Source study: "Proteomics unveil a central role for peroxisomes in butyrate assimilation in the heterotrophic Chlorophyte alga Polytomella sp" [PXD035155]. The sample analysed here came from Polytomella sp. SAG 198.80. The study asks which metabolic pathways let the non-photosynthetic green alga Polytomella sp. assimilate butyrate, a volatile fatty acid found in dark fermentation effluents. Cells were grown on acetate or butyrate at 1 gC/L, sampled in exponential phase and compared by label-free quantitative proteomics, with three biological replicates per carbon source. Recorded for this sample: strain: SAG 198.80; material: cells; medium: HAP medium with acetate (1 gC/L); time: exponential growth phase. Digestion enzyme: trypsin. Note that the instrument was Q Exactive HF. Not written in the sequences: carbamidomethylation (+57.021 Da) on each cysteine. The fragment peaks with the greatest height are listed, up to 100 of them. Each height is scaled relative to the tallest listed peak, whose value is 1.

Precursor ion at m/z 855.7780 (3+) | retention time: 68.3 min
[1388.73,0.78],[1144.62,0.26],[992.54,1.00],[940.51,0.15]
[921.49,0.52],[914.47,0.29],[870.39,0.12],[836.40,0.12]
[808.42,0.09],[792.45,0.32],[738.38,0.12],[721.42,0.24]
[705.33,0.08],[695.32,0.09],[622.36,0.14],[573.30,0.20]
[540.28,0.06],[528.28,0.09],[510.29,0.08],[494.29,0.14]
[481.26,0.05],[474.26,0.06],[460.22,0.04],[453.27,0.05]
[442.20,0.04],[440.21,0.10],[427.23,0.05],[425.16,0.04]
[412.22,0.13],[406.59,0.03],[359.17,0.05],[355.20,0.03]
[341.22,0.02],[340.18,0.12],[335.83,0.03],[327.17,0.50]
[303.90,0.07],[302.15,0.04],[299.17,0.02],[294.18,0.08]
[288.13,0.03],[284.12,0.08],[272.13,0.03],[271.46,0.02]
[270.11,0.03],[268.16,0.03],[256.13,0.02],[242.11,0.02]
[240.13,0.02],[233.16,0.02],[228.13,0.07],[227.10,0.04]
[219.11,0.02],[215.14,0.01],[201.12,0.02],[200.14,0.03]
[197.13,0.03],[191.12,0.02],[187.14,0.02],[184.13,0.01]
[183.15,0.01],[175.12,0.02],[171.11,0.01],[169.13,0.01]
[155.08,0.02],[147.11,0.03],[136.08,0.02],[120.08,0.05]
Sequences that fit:
1) AFSATLFPGDGIGPEIAEAVQSIFK (confidence 90%)
Formula: C119H181N27O36
Precursor error: -1.6 ppm
Matched intensity: 66%
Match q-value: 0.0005
Protein match: Isopropylmalate dehydrogenase-like domain-containing protein (PPAR00522_LOCUS17778, A0A7S0VFD1)
Position in protein: 28-52
Observed mass: 2564.312 Da
Stretches of unproven order: A1-F2, S3-F7, P8-I12, G13-I16, S22-I23
Peak assignments: 120.08 [imm. F]; 147.11 [y1]; 155.08 [int PG]; 171.11 [int GI]; 187.14 [int TL-CO]; 191.12 [a2]; 197.13 [int TL-H2O]; 200.14 [int VQ-CO]; 201.12 [int SI]; 215.14 [int TL]; 219.11 [b2]; 227.10 [int PE]; 228.13 [int VQ]; 268.16 [int IGP]; 270.11 [int PGD]; 284.12 [int GPE]; 288.13 [b3-H2O]; 294.18 [y2]; 299.17 [int AVQ]; 302.15 [int FPG]; 340.18 [int PEI]; 359.17 [b4-H2O]; 440.21 [int PGDGI]; 460.22 [b5-H2O]; 494.29 [y4]; 573.30 [b6-H2O]; 622.36 [y5]; 721.42 [y6]; 738.38 [b7]; 792.45 [y7]; 914.47 [y18 2+]; 921.49 [y8]; 992.54 [y9]; 1388.73 [y13]